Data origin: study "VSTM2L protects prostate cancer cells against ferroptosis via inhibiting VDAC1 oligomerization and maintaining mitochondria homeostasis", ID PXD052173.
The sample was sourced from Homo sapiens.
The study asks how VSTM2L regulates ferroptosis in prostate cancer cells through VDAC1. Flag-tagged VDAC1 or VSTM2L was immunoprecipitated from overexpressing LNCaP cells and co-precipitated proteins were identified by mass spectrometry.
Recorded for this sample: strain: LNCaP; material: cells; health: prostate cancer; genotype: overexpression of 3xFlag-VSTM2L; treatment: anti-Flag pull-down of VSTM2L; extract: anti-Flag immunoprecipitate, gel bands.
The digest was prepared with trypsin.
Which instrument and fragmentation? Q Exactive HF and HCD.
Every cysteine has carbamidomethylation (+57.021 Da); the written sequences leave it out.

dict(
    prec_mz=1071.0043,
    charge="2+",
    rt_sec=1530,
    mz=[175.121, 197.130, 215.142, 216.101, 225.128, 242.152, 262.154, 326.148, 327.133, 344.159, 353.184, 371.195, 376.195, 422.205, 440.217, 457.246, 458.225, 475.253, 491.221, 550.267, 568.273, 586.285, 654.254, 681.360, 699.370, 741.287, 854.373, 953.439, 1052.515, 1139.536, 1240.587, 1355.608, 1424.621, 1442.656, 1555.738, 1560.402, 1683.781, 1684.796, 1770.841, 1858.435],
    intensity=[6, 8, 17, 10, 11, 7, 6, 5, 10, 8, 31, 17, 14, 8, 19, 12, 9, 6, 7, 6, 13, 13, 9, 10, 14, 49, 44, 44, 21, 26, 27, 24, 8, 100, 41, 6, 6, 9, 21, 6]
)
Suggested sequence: ELQSQISDTSVVLSM(diox)DNSR, probability 90%
Mods: dioxidation on M15; Formula: C85H145N25O37S; Monoisotopic mass: 2139.9954 Da; Share of listed intensity explained: 92%; Cleavages seen: 16 of 18; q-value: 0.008; Observed mass: 2139.994 Da; Residues the ladder does not order: E1-Q3
Assigned peaks: 175.121 [y(1)]; 262.154 [y(2)]; 376.195 [y(3)]; 491.221 [y(4)]; 654.254 [y(5)]; 741.287 [y(6)]; 854.373 [y(7)]; 953.439 [y(8)]; 1052.515 [y(9)]; 1139.536 [y(10)]; 1240.587 [y(11)]; 1355.608 [y(12)]; 1442.656 [y(13)]; 1555.738 [y(14)]; 1683.781 [y(15)]; 1770.841 [y(16)]; 371.195 [b(3)]; 458.225 [b(4)]; 586.285 [b(5)]; 699.370 [b(6)]; 1424.621 [y(13)-18]; 225.128 [b(2)-18]; 353.184 [b(3)-18]; 440.217 [b(4)-18]; 568.273 [b(5)-18]; 681.360 [b(6)-18]; 215.142 [a(2)]; 242.152 [int LQ]; 326.148 [int QSQ-18]; 344.159 [int QSQ]; 457.246 [int LQSQ]; 1684.796 [y(15)+i]